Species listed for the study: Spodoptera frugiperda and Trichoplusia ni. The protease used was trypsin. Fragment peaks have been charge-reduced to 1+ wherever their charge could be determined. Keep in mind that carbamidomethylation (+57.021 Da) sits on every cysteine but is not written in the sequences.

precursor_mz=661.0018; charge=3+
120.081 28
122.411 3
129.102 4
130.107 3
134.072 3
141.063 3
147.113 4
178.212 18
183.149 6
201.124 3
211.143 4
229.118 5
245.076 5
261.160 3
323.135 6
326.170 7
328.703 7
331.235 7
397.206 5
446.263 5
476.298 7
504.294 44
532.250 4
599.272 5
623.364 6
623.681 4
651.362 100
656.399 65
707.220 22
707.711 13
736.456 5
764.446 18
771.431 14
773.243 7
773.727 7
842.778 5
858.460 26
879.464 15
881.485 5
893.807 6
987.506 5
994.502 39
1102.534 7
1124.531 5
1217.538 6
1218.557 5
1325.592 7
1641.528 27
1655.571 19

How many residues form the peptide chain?
The peptide is 17 residues long.

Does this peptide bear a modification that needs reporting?
Modifications to report: none.

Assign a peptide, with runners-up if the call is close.
RYALFLDDESDPLDALK [near certain]

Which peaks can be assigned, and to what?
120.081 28 F immonium
122.411 3 ?
129.102 4 y(1)-H2O
130.107 3 ?
134.072 3 ?
141.063 3 ?
147.113 4 y(1)
178.212 18 ?
183.149 6 internal PL-CO
201.124 3 internal LD-CO
211.143 4 internal PL
229.118 5 internal LD
245.076 5 internal DE
261.160 3 internal LF
323.135 6 ?
326.170 7 internal DPL
328.703 7 y(6)^2+
331.235 7 y(3)
397.206 5 internal PLDA
446.263 5 y(4)
476.298 7 a(4)
504.294 44 b(4)
532.250 4 ?
599.272 5 ?
623.364 6 a(5)
623.681 4 ?
651.362 100 b(5)
656.399 65 y(6)
707.220 22 ?
707.711 13 ?
736.456 5 a(6)
764.446 18 b(6)
771.431 14 y(7)
773.243 7 ?
773.727 7 ?
842.778 5 ?
858.460 26 y(8)
879.464 15 b(7)
881.485 5 ?
893.807 6 ?
987.506 5 y(9)
994.502 39 b(8)
1102.534 7 y(10)
1124.531 5 ?
1217.538 6 ?
1218.557 5 ?
1325.592 7 b(11)
1641.528 27 ?
1655.571 19 ?

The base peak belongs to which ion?
The peak at m/z 651.362 is assigned to b(5), which represents the first 5 residues (RYALF), charge 1+.